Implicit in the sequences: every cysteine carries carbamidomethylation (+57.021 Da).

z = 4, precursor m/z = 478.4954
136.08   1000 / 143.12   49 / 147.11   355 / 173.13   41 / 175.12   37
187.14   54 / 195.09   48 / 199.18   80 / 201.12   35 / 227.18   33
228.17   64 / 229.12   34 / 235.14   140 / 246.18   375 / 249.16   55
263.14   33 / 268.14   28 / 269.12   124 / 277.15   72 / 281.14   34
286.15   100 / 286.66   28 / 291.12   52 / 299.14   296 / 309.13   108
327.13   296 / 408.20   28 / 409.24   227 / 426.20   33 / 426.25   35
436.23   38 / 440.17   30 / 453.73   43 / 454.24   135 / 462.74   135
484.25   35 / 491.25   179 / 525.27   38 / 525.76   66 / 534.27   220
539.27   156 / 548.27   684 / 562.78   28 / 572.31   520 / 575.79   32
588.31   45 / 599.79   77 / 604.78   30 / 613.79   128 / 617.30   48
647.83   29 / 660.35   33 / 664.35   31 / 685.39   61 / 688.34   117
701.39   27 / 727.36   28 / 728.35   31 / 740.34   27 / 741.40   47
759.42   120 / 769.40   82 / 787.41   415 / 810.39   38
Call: ERPAYAVHGNMLYYVK (confident, 99%)
PTMs: none | Molecular formula: C88H131N23O23S | Calculated mass: 1909.9509 Da | Error: +0.8 ppm | Explained intensity: 84% | Backbone bonds with an ion: 13 of 15 | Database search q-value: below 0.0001 | Protein: Coatomer subunit alpha (copa, A0A8C4DT67) | Protein positions: 322-337
Peak assignments: y1 147.11; y2 246.18; y3 409.24; y4 572.31; y4(2+) 286.66; y5 685.39; y9(2+) 562.78; b2 286.15; b4 454.24; b5 617.30; b6 688.34; b7 787.41; b8(2+) 462.74; b9(2+) 491.25; b10(2+) 548.27; b11(2+) 613.79; y2-18 228.17; b2-18 268.14; b2-17 269.12; b4-18 436.23; b7-18 769.40; b8-18(2+) 453.73; b10-18(2+) 539.27; b11-18(2+) 604.78; a4 426.25; a6 660.35; a7 759.42; HG internal 195.09; YV-28 internal 235.14; LY-28 internal 249.16; YV internal 263.14; LY internal 277.15; YY-28 internal 299.14; HGN internal 309.13; YY internal 327.13; MLY internal 408.20; YYV internal 426.20; HGNM internal 440.17; Y immonium 136.08

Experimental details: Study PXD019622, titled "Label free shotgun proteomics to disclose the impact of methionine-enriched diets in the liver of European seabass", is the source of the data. Taxon: Dicentrarchus labrax. Conditions of this sample: material: liver; time: 85 days of feeding. Digestion protease: trypsin. The mass spectrometer used for acquisition was Q Exactive.